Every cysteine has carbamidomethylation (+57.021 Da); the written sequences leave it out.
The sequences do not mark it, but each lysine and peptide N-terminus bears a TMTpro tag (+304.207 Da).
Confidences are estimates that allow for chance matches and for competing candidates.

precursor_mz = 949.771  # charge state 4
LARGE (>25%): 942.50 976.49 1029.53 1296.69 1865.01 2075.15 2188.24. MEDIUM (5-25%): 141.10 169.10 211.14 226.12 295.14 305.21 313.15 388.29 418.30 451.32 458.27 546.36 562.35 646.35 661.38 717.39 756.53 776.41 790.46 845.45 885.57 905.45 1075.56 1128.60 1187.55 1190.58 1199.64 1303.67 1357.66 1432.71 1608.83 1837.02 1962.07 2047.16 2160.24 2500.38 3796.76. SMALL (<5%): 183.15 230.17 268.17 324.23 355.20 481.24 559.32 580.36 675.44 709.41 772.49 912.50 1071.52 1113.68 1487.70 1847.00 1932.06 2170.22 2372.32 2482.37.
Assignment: LQDDEAVDIEKPLLPSQPAVSPQASTPVSR
Estimated confidence: confident
PTMs: only the fixed ones
Formula: C154[13C]14H277N39[15N]4O55
Calculated monoisotopic mass: 3795.0551 Da
Explained intensity: 92%
Cleavages seen: 25 of 29
Source protein: TP53-binding protein 1 (Tp53bp1, F1M842)
Species: Rattus norvegicus
Observed mass: 3795.055 Da
Residues whose order the peaks leave open: P15-S16, P27-R30
Ions assigned: 141.10 [int. PA-CO]; 169.10 [int. PA]; 183.15 [int. PL-CO]; 211.14 [int. PL]; 226.12 [int. QP]; 268.17 [int. PAV]; 295.14 [int. PSQ-H2O]; 305.21 [tag ion]; 313.15 [int. PSQ]; 324.23 [int. PLL]; 355.20 [int. PAVS]; 418.30 [b1]; 458.27 [y4]; 481.24 [int. PSQPA]; 546.36 [b2]; 559.32 [y5]; 562.35 [int. EK]; 646.35 [y6]; 661.38 [b3]; 675.44 [int. IEK]; 717.39 [y7]; 756.53 [int. KPLL]; 772.49 [int. IEKP]; 776.41 [b4]; 790.46 [int. DIEK]; 845.45 [y8]; 905.45 [b5]; 942.50 [y9]; 976.49 [b6]; 1029.53 [y10]; 1075.56 [b7]; 1128.60 [y11]; 1190.58 [b8]; 1199.64 [y12]; 1296.69 [y13]; 1303.67 [b9]; 1432.71 [b10]; 1608.83 [y16]; 1837.02 [a11]; 1847.00 [b11-H2O]; 1865.01 [b11]; 1932.06 [y19]; 1962.07 [b12]; 2047.16 [a13]; 2075.15 [b13]; 2160.24 [a14]; 2170.22 [b14-H2O]; 2188.24 [b14]; 2372.32 [b16]; 2482.37 [b17-H2O]; 2500.38 [b17]

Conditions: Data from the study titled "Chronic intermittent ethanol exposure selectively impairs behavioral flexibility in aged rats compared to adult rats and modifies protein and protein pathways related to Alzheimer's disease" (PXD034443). Biological source: Rattus norvegicus. Digestion: trypsin. The measurements were made on Q Exactive HF.